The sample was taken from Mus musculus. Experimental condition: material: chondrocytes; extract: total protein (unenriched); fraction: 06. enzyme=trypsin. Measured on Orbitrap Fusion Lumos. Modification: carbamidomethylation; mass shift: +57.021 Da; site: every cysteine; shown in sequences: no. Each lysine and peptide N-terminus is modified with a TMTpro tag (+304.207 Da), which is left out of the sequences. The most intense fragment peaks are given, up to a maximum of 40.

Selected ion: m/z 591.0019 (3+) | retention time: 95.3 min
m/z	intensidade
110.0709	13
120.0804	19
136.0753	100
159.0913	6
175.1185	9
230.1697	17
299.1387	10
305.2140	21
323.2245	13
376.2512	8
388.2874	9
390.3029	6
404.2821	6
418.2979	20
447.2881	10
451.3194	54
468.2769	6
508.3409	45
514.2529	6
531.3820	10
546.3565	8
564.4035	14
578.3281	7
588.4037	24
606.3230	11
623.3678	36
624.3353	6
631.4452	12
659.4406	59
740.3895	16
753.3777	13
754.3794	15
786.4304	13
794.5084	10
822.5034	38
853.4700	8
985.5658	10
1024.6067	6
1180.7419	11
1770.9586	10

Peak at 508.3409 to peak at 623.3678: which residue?
The gap equals 115.0269 and corresponds to aspartate (D), which has a residue mass of 115.0269.

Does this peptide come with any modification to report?
The answer is no.

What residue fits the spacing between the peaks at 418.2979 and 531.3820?
It works out to 113.0841, which fits leucine or isoleucine (L/I) (residue mass 113.0841).

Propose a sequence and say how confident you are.
LLGAYYYDGK, probability 0.99

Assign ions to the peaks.
136.0753 = immonium Y, 305.2140 = tag ion, 390.3029 = a1, 418.2979 = b1, 451.3194 = y1, 508.3409 = y2, 531.3820 = b2, 588.4037 = b3, 623.3678 = y3, 631.4452 = a4, 659.4406 = b4, 786.4304 = y4, 794.5084 = a5, 822.5034 = b5, 985.5658 = b6

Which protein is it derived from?
Serine/threonine-protein kinase 10 (Stk10, O55098), residues 96 to 105.

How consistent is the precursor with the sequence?
The deviation from the calculated m/z of 591.0022 is -0.6 ppm.

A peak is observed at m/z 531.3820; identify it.
The peak at m/z 531.3820 is b2: the first 2 residues (LL), charge 1+.